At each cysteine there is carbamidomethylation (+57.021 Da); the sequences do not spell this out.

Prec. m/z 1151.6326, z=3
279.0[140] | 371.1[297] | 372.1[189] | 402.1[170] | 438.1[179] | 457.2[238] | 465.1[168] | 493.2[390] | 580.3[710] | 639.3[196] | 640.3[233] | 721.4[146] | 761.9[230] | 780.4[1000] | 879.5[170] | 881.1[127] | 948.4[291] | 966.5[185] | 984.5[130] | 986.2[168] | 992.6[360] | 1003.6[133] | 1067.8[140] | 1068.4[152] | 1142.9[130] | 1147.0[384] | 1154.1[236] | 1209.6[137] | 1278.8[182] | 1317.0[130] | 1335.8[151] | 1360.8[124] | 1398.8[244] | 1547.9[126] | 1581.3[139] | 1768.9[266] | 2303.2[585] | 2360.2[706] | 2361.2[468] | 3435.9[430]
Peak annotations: 438.1 y7^2 | 1317.0 y11 | 1142.9 y20^2 | 1547.9 y27^2 | 780.4 b7 | 1068.4 b19^2 | 1003.6 b9-18 | 639.3 a6
Candidate peptides:
#1 LEDLPVIIKFILHSVTAMDTLEVISELREK via the M+1 peak: 40%
#2 APILRPAFVPHVLQRADSALSSAAAGPRPM[Oxidation]ALR: 10%
The evidence is split between these peptides.

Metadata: The sample originates from Homo sapiens. The proteins underwent trypsin digestion. Fragment masses are of low resolution, good to about 0.5 m/z.